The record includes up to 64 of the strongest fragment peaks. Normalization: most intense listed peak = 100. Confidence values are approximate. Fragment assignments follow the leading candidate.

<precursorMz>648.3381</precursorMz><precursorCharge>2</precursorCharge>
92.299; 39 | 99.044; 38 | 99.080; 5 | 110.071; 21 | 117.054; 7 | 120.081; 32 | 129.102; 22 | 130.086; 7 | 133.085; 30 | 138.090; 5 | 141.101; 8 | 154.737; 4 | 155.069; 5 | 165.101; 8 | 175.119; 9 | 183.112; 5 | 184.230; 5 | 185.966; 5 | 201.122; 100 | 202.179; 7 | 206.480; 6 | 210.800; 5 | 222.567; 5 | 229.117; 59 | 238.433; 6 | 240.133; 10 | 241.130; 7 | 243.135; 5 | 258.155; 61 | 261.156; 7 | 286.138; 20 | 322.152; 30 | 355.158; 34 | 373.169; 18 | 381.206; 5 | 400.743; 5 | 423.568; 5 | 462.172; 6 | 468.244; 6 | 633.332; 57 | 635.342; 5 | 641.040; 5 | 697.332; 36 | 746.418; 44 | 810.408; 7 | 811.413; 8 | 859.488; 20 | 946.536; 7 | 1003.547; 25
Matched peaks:
y1 175.119
y2 322.152
y5 697.332
y6 810.408
b2 229.117
b3 286.138
b4 373.169
b8 859.488
y2-CH4SO 258.155
y5-CH4SO 633.332
y6-CH4SO 746.418
y9-CH4SO 1003.547
b4-H2O 355.158
b5-H2O 468.244
a2 201.122
int IF 261.156
immonium F 120.081
Candidate: DLGSLIFIDM[Oxidation]R [99%]
Calculated mass: 1294.6591 Da
Precursor neutral mass: 1294.662 Da
Residues whose order the peaks leave open: D1-L2, F7-I8

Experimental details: The peptides come from proteins digested with trypsin. Fragmentation used: HCD.